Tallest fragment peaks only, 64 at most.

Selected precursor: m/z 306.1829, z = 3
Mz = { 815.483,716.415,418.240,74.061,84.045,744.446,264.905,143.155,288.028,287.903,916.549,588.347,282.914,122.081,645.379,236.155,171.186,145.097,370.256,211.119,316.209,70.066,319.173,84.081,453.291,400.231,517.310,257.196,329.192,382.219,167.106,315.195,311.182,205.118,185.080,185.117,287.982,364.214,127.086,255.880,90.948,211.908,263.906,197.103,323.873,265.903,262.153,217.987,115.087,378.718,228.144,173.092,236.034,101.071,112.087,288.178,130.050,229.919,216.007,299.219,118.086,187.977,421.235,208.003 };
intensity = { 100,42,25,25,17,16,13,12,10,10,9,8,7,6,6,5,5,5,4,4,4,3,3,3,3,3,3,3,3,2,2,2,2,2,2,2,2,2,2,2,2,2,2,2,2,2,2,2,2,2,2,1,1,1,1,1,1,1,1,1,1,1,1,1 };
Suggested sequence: TARAVGRSV 0.99
Modifications: none | Formula: C37H69N15O12 | Monoisotopic mass: 915.5250 Da | Error: +2.0 ppm | Protein match: Cytoplasmic dynein 2 heavy chain 1 (DYNC2H1, Q8NCM8) | Protein positions: 4187-4195 | Neutral mass: 915.527 Da
Ion assignments: 74.061 = a1, 112.087 = Imm-R-NH3, 118.086 = y1, 145.097 = a2, 173.092 = b2, 205.118 = y2, 228.144 = internal AR, 311.182 = b3-H2O, 329.192 = b3, 364.214 = y7-NH3++, 382.219 = b4-H2O, 400.231 = b4, 418.240 = y4, 517.310 = y5, 588.347 = y6, 744.446 = y7, 815.483 = y8

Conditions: Biological source: Homo sapiens. The sample: extract: MHC class I immunoprecipitated peptides. The spectra come from peptides that were not subjected to protease digestion. The peptides were measured on orbitrap.